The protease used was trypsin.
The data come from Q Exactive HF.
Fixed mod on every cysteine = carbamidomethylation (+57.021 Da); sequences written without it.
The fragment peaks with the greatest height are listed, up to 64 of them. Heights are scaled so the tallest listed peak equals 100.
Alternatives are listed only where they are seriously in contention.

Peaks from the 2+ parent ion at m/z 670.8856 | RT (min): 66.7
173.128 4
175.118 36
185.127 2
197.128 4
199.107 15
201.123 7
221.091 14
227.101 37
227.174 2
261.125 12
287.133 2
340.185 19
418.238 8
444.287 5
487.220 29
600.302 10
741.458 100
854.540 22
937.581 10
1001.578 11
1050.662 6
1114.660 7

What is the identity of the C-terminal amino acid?
R = arginine.

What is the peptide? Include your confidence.
PEIM[Oxidation]IPLIGSVR (confident)

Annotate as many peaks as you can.
| m/z | ion |
|---|---|
| 175.118 | y1 |
| 418.238 | y4 |
| 741.458 | y7 |
| 854.540 | y8 |
| 1001.578 | y9 |
| 1114.660 | y10 |
| 227.101 | b2 |
| 340.185 | b3 |
| 487.220 | b4 |
| 600.302 | b5 |
| 937.581 | y9-CH4SO |
| 1050.662 | y10-CH4SO |
| 199.107 | a2 |
| 227.174 | int LI |
| 261.125 | int IM[Oxidation] |

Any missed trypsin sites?
None present.